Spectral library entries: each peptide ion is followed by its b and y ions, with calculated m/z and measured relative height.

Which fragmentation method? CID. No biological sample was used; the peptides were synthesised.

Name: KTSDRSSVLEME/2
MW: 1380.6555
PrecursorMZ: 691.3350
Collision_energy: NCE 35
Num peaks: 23
230.150 1 b2
279.101 19 y2
408.144 4 y3
431.225 4 b8^2
432.209 11 b4
487.767 15 b9^2
521.228 8 y4
552.288 86 b10^2
576.764 1 y10^2
588.310 5 b5
617.808 100 b11^2
620.296 2 y5
627.288 6 y11^2
675.342 4 b6
762.374 4 b7
861.442 32 b8
950.461 23 y8
974.527 46 b9
1065.488 3 y9
1103.569 42 b10
1152.520 14 y10
1234.610 4 b11
1253.568 27 y11

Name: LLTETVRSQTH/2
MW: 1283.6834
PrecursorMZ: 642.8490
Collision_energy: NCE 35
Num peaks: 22
227.175 9 b2
257.124 11 y2
328.223 7 b3
385.183 1 y3
414.720 8 y7^2
457.266 3 b4
472.215 19 y4
479.241 9 y8^2
514.790 2 b9^2
529.765 100 y9^2
558.313 7 b5
565.314 14 b10^2
586.307 41 y10^2
628.316 33 y5
727.385 23 y6
813.483 24 b7
828.432 34 y7
900.515 7 b8
957.475 21 y8
1028.573 39 b9
1058.522 50 y9
1129.621 84 b10

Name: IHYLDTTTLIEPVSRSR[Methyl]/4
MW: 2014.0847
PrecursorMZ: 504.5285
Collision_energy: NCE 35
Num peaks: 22
189.135 1 y1
319.854 3 y8^3
358.214 14 y6^2
372.190 2 b6^2
414.214 13 b3
422.735 17 y7^2
424.914 5 y11^3
458.596 2 y12^3
473.237 9 b8^2
479.277 100 y8^2
529.779 17 b9^2
535.819 35 y9^2
586.343 40 y10^2
609.660 1 b16^3
618.368 2 y5
634.674 2 y16^3
636.867 2 y11^2
642.325 1 b5
650.843 2 b11^2
743.372 2 b6
844.464 4 y7
945.468 4 b8

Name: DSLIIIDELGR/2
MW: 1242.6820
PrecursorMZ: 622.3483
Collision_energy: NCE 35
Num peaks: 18
232.140 15 y2
316.150 25 b3
345.224 7 y3
429.234 50 b4
464.777 1 y8^2
474.267 10 y4
521.319 6 y9^2
542.318 42 b5
589.294 38 y5
655.403 20 b6
702.378 64 y6
770.429 6 b7
815.462 100 y7
899.472 6 b8
928.546 20 y8
1012.556 21 b9
1041.630 2 y9
1069.578 5 b10

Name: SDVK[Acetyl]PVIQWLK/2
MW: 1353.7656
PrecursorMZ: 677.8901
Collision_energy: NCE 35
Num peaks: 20
260.197 2 y2
302.135 5 b3
391.226 1 b7^2
446.276 5 y3
472.240 36 b4
527.326 23 y8^2
548.295 2 b9^2
569.293 1 b5
574.335 10 y4
576.861 17 y9^2
634.374 2 y10^2
668.361 36 b6
687.419 2 y5
781.445 8 b7
786.487 1 y6
883.540 100 y7
909.504 2 b8
1053.646 8 y8
1095.583 2 b9
1208.667 6 b10

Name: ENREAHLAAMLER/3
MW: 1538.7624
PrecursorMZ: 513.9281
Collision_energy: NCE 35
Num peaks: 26
175.119 5 y1
200.601 1 b3^2
209.126 4 y3^2
304.162 7 y2
345.684 2 y6^2
369.170 53 b6^2
400.194 5 b3
402.226 7 y7^2
417.246 37 y3
425.712 75 b7^2
461.230 46 b8^2
470.755 44 y8^2
496.749 35 b9^2
506.274 31 y9^2
529.237 21 b4
548.286 27 y4
562.269 11 b10^2
570.795 2 y10^2
600.274 9 b5
619.323 75 y5
648.846 7 y11^2
683.333 12 b12^2
690.360 100 y6
705.867 2 y12^2
737.333 27 b6
803.444 31 y7